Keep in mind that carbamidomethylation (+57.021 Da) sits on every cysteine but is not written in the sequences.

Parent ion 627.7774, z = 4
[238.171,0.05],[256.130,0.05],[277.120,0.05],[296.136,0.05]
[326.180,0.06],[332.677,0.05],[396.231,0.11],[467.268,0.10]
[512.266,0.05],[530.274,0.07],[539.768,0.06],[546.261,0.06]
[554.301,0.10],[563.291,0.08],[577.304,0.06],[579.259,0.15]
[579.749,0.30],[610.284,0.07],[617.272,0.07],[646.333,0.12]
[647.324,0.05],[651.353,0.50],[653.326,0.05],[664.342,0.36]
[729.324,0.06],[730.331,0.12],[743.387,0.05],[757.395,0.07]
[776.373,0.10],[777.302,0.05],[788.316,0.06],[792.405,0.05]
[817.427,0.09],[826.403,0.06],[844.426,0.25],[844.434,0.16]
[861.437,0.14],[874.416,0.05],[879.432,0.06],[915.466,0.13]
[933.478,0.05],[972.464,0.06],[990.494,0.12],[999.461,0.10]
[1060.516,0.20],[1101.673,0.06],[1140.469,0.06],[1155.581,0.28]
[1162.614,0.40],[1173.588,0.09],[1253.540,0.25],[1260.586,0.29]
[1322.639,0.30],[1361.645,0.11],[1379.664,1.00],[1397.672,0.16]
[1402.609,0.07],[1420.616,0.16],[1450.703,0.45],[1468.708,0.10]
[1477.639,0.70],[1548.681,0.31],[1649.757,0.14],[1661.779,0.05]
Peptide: SPALHGTPTAGCGS(ph)R(+6)GPS(ph)PSASQR(+6)
Est. probability: 99%
Modified residues: phosphorylation on S14, a heavy SILAC label on R15, phosphorylation on S18 and a heavy SILAC label on R24
Theoretical neutral mass: 2507.0817 Da
Precursor error: -0.5 ppm
Matched intensity: 38%
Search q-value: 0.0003
Taxon: Homo sapiens
Interpreted peaks:
b3 256.130
int HGT 296.136
y6++ 326.180
b7++ 332.677
y3 396.231
y4 467.268
y5 554.301
b6 563.291
b7-H2O 646.333
y6 651.353
b7 664.342
b8-H2O 743.387
y14++ 788.316
y8-H3PO4 817.427
b9-H2O 844.434
b10-H2O 915.466
b10 933.478
b11 990.494
y12-H3PO4 1260.586
y13-H3PO4 1420.616
y14-H3PO4 1477.639
y15-H3PO4 1548.681

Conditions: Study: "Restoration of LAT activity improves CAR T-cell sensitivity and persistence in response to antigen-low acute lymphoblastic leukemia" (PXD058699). This sample is of Homo sapiens origin. Peptides were produced with trypsin as the protease. Acquisition was done on Q Exactive HF-X. Where isotope peaks gave a fragment's charge, it was converted to its singly charged m/z.